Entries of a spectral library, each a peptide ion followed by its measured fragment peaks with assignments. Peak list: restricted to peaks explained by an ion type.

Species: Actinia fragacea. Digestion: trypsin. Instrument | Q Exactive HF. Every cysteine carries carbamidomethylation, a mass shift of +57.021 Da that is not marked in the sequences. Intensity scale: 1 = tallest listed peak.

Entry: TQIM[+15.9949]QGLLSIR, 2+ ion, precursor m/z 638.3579
[101.071, 0.259] Imm-Q
[104.053, 0.409] Imm-M
[175.118, 0.234] y1
[230.113, 1.000] b2
[375.232, 0.288] y3
[488.318, 0.158] y4
[658.422, 0.463] y6
[786.479, 0.524] y7
[869.519, 0.386] y8-CH4SO
[933.510, 0.462] y8
[982.597, 0.507] y9-CH4SO
[1046.594, 0.305] y9
Chance of being right: 0.99